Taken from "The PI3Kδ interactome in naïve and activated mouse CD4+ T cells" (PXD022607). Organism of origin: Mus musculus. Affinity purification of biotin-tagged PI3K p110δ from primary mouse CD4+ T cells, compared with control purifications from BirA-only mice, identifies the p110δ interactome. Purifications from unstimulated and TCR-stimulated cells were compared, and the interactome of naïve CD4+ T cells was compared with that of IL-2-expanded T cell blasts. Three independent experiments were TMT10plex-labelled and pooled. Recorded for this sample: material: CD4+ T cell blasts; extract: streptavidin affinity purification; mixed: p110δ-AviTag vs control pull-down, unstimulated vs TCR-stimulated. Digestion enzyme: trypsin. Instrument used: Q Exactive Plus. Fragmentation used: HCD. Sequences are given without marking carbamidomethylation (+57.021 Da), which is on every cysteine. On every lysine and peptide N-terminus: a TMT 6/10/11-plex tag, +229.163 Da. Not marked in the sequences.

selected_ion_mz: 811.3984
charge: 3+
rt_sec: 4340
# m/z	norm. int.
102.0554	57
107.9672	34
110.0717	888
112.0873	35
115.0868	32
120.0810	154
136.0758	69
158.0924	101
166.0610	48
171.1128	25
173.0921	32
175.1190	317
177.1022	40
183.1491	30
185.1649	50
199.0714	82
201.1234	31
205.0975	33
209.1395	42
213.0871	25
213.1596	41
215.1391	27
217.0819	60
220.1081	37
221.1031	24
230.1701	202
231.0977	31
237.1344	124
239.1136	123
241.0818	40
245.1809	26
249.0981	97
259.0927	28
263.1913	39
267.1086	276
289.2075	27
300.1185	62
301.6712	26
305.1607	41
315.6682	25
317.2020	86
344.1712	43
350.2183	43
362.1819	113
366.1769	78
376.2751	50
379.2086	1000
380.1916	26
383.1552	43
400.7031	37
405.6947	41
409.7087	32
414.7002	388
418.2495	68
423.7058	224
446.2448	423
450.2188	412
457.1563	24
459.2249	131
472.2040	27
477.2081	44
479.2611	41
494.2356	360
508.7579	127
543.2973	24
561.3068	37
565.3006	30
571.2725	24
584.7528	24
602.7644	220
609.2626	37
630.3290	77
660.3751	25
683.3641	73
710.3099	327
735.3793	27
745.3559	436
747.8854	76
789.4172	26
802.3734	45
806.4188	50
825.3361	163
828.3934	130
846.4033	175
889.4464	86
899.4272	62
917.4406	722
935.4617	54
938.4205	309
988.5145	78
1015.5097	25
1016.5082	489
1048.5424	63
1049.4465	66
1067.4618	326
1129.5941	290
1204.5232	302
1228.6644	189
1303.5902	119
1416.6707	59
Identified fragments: imm(E) 102.0554 | imm(H) 110.0717 | imm(R-NH3) 112.0873 | imm(F) 120.0810 | y1-NH3 158.0924 | int AV 171.1128 | int TA 173.0921 | y1 175.1190 | int GF-CO 177.1022 | int VL-CO 185.1649 | int DT-H2O 199.0714 | int GF 205.0975 | int VH-CO 209.1395 | int VL 213.1596 | int DT 217.0819 | whole tag 230.1701 | int VH 237.1344 | int HE-CO 239.1136 | int HE-H2O 249.0981 | int HE 267.1086 | a1 289.2075 | int PSD 300.1185 | y2-NH3 305.1607 | b1 317.2020 | int LVH 350.2183 | y3-NH3 362.1819 | int VHE 366.1769 | y3 379.2086 | int HEI 380.1916 | a2 418.2495 | b2 446.2448 | int PSDTA 472.2040 | y4-NH3 477.2081 | int LVHE 479.2611 | y4 494.2356 | b3 543.2973 | int PSDTAV 571.2725 | y10++ 602.7644 | y5 609.2626 | b4 630.3290 | b11++ 683.3641 | y6 710.3099 | b5 745.3559 | b12++ 747.8854 | y7 825.3361 | b6-H2O 828.3934 | b6 846.4033 | a7 889.4464 | b7-H2O 899.4272 | b7 917.4406 | y8 938.4205 | a8 988.5145 | b8 1016.5082 | y9-H2O 1049.4465 | y9 1067.4618 | b9 1129.5941 | y10 1204.5232 | b10 1228.6644 | y11 1303.5902 | y12 1416.6707
Proposed peptides:
1) SEPSDTAVLVHEIDTDDGFR, probability 0.99
PTMs: only the fixed ones | Molecular formula: C101[13C]4H163N26[15N]O39 | Precursor error: +1.1 ppm | Bond coverage: 18 of 19 | Protein: Coiled-coil domain-containing protein R3HCC1L (R3hcc1l, Q8BJM3) | Neutral mass: 2431.173 Da | Order not fixed by the main ion series: G18-F19